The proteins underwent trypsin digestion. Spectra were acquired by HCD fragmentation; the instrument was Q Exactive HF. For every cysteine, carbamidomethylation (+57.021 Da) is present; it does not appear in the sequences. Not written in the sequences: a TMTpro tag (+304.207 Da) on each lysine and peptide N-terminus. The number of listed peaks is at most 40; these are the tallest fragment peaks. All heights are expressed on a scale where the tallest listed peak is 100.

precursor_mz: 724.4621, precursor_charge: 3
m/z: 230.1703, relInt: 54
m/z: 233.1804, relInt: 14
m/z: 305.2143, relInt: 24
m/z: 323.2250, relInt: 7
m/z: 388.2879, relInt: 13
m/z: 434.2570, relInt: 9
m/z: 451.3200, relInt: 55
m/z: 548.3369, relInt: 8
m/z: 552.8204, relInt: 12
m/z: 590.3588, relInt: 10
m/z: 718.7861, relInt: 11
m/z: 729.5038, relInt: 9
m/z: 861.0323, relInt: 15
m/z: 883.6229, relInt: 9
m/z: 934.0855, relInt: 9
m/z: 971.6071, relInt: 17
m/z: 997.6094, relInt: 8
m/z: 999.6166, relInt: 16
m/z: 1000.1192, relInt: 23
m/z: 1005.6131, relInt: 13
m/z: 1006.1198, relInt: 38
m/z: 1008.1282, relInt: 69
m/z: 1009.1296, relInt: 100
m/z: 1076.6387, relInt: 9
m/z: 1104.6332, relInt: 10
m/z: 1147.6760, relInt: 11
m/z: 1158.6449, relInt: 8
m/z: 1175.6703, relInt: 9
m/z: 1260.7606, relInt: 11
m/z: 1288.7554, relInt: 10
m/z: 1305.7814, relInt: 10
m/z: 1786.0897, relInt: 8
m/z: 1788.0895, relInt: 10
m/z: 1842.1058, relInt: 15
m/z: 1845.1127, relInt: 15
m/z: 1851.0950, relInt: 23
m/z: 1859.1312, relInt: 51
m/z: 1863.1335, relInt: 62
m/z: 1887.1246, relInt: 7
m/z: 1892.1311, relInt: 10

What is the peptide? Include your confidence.
* ERSGVSLAALKK | 0.99

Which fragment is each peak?
451.3200  y1+
305.2143  intact tag
861.0323  b11++
552.8204  b8++
1260.7606  a10+
718.7861  precursor-NH3+++
1147.6760  a9+
1104.6332  b8+
590.3588  b2+
1288.7554  b10+
1076.6387  a8+
434.2570  b1+
1175.6703  b9+
883.6229  y2+
1158.6449  b9-NH3+

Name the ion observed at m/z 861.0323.
m/z 861.0323: b11++, the first 11 residues (ERSGVSLAALK), charge 2+.

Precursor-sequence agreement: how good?
Calculated m/z: 724.4613; error: +1.2 ppm.

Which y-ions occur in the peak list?
y1 and y2.

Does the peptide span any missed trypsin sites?
The peptide has 2, after R2 and K11.